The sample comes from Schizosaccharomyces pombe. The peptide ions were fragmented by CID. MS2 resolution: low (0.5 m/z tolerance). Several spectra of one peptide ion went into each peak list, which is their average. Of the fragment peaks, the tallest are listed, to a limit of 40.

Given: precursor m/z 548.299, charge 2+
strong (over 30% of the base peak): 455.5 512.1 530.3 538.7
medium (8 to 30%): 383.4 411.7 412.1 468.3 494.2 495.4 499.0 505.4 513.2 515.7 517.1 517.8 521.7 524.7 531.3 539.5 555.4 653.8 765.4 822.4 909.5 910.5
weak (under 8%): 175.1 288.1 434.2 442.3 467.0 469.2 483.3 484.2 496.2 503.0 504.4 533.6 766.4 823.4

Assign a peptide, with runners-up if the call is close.
SVSGPISGHVR
Reliability: very strong

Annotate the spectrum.
175.1 [y1], 383.4 [y7 2+], 411.7 [y8 2+ or b9 2+], 455.5 [y9 2+], 468.3 [y4], 469.2 [y4 isotope], 555.4 [y5], 765.4 [y7], 766.4 [y7 isotope], 822.4 [b9 or y8], 909.5 [y9], 910.5 [y9 isotope]

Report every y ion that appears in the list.
y1, y4, y5, y7 and y9.